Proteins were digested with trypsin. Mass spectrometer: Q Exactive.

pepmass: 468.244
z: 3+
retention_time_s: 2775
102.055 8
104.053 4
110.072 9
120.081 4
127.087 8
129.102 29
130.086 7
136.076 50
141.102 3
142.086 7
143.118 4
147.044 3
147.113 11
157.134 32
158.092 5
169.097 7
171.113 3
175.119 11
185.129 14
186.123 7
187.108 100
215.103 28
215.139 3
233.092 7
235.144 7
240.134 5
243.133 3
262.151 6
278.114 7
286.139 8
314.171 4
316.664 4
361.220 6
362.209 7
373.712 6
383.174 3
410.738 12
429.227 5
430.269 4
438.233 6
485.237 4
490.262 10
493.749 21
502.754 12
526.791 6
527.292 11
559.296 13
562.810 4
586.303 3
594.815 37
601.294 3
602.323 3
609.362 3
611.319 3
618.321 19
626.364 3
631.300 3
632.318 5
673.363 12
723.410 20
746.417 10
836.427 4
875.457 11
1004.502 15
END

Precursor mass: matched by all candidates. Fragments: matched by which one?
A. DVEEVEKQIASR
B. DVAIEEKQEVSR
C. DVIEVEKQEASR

B, i.e. DVAIEEKQEVSR. Count the b and y ions that match: 4 for A, 15 for B and 4 for C.

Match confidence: 99%
Peak annotations: 175.119: y1; 262.151: y2; 361.220: y3; 490.262: y4; 618.321: y5; 746.417: y6; 373.712: y6(2+); 875.457: y7; 438.233: y7(2+); 1004.502: y8; 502.754: y8(2+); 559.296: y9(2+); 594.815: y10(2+); 215.103: b2; 286.139: b3; 158.092: y1-NH3; 601.294: y5-NH3; 429.227: y7-H2O(2+); 493.749: y8-H2O(2+); 586.303: y10-NH3(2+); 187.108: a2; 143.118: int. VA-CO; 157.134: int. AI-CO; 171.113: int. VA; 185.129: int. AI; 215.139: int. IE-CO; 243.133: int. IE; 314.171: int. AIE; 102.055: Imm-E